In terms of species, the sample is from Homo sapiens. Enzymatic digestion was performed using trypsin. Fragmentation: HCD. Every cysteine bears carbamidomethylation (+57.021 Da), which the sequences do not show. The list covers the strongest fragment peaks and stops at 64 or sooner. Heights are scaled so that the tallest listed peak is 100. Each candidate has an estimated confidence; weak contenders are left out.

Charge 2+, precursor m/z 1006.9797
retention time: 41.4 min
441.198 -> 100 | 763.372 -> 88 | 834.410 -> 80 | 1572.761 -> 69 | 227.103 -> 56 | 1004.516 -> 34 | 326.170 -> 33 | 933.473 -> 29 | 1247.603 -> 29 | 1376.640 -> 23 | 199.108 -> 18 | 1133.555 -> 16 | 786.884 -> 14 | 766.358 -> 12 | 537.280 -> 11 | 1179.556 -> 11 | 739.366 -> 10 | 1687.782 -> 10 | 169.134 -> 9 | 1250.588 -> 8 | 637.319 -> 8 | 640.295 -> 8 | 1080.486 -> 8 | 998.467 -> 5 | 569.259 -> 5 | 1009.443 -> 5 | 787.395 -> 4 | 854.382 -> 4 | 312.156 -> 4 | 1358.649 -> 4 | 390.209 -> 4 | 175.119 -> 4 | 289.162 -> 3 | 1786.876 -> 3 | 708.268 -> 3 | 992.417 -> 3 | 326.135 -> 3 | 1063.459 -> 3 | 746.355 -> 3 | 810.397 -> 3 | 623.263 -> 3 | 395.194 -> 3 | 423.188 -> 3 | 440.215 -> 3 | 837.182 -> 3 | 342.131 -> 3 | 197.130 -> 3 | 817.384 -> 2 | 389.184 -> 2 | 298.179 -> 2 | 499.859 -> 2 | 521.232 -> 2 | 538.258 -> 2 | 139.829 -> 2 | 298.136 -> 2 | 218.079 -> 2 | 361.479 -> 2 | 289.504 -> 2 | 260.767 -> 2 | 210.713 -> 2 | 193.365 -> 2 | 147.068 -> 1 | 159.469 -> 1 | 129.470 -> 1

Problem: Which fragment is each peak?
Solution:
  175.12 y1 +R
  289.16 y2 +N
  390.21 y3 +T
  537.28 y4 +F
  763.37 y6 +PE
  834.41 y7 +A
  933.47 y8 +V
  1004.52 y9 +A
  1133.56 y10 +E
  1247.60 y11 +N
  1376.64 y12 +E
  1572.76 y14 +PV
  786.88 y14++
  1687.78 y15 +D
  1786.88 y16 +V
  227.10 b2 +PE
  326.17 b3 +V
  441.20 b4 +D
  538.26 b5 +P
  637.32 b6 +V
  766.36 b7 +E
  1009.44 b9 +NE
  1080.49 b10 +A
  1179.56 b11 +V
  1250.59 b12 +A
  746.36 y6-NH3
  817.38 y7-NH3
  1358.65 y12-H2O
  423.19 b4-H2O
  992.42 b9-NH3
  1063.46 b10-NH3
  199.11 a2
  298.18 a3
  998.47 p-NH3++
  169.13 internal PV-CO
  197.13 internal PV
  312.16 internal VDP
  440.22 internal PVEN
  569.26 internal PVENE
  640.30 internal PVENEA

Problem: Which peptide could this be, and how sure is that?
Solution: PEVDPVENEAVAPEFTNR (prob. 99%)

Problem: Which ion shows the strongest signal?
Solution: mz=441.198; ion=b4; description=the first 4 residues (PEVD), charge 1+

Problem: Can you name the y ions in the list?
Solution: y1, y2, y3, y4, y6, y7, y8, y9, y10, y11, y12, y14, y15 and y16.